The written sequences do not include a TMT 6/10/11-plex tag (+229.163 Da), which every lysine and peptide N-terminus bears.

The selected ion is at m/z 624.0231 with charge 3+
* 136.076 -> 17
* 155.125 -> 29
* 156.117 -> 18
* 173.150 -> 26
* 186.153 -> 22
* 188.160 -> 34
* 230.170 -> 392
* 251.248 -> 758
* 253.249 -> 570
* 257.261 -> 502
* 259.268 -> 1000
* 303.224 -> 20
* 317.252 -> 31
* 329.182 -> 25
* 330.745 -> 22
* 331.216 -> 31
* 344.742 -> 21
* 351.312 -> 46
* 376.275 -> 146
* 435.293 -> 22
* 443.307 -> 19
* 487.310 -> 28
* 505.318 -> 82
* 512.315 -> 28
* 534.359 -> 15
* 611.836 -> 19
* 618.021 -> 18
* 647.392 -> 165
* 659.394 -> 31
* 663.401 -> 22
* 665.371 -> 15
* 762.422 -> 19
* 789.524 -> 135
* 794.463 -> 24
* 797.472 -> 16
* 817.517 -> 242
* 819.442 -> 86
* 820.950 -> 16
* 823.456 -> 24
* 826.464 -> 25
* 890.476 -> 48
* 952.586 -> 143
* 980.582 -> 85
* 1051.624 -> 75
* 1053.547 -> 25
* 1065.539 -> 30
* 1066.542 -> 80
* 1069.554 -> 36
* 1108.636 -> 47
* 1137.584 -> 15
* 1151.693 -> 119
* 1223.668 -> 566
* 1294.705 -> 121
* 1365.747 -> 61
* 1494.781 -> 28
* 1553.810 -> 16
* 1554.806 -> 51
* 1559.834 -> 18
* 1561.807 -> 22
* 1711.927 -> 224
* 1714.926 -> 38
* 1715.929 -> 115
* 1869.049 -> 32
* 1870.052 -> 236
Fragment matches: 1223.668 = b(7), 230.170 = whole tag, 817.517 = b(3), 1870.052 = parent, 647.392 = y(4), 376.275 = y(1), 952.586 = a(4), 789.524 = a(3), 1294.705 = b(8), 819.442 = y(6), 980.582 = b(4), 505.318 = y(2), 1051.624 = b(5), 1365.747 = b(9), 890.476 = y(7), 1108.636 = b(6), 331.216 = b(1), 487.310 = y(2)-H2O, 1494.781 = b(10), 1053.547 = y(8), 344.742 = b(2)^2, 303.224 = a(1), 762.422 = y(5), 618.021 = parent-H2O^3, 136.076 = immonium Y
Possible identities: {"TKEYAGDAAEK": 0.99}
Modifications: only the fixed ones | Elemental formula: C74[13C]12H139N16[15N]3O26 | Calculated mass: 1869.0452 Da | Precursor mass error: +1.2 ppm | Matched intensity: 41% | Backbone bonds with an ion: 10 of 10 | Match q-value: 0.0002 | Precursor neutral mass: 1869.047 Da | Order not fixed by the main ion series: none

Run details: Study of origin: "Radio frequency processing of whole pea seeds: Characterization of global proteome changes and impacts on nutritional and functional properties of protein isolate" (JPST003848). The material is from Lathyrus oleraceus subsp. oleraceus. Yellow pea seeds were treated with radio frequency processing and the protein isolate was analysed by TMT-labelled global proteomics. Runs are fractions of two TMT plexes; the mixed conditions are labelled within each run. Proteins were subjected to digestion with trypsin. Instrument used: Q Exactive.